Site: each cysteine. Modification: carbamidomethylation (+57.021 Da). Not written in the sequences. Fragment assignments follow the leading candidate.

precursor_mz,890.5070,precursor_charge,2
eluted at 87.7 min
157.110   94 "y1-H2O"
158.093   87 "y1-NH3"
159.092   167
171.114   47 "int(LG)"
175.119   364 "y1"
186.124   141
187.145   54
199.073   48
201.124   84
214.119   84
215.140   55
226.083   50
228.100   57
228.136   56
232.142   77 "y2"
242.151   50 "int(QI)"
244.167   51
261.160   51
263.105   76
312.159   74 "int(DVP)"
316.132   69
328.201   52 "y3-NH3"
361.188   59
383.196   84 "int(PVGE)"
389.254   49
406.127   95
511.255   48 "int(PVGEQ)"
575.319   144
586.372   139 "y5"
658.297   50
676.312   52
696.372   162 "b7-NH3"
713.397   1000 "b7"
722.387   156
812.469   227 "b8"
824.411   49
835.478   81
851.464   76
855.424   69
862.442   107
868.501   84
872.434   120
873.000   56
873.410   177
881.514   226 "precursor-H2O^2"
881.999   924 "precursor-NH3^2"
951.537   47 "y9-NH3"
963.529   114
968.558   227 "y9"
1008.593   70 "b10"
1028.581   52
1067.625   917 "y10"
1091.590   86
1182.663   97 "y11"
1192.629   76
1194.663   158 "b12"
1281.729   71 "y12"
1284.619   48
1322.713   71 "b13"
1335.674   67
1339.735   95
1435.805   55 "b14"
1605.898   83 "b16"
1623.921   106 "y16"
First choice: RTGAIVDVPVGEQILGR (near certain, 99%)
Modifications: none; Formula: C77H134N24O24; Monoisotopic mass: 1779.0003 Da; Share of listed intensity explained: 65%; Cleavages seen: 11 of 16; Protein match: ATP synthase subunit alpha (692926, Q2F5T3); Location: 131-147; Species: Bombyx mori; Measured neutral mass: 1778.999 Da; Residues whose order the peaks leave open: T2-I5, P9-V10, G11-E12

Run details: Organism(s): Bombyx mori. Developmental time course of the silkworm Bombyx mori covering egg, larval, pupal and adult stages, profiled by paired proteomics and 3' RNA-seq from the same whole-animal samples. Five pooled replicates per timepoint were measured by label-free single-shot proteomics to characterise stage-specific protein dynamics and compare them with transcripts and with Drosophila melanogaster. Recorded for this sample: material: whole animal; time: pupa, day 3 post-pupation; stage: pupa. Digestion enzyme: trypsin. Measured on Orbitrap Exploris 480 (HCD).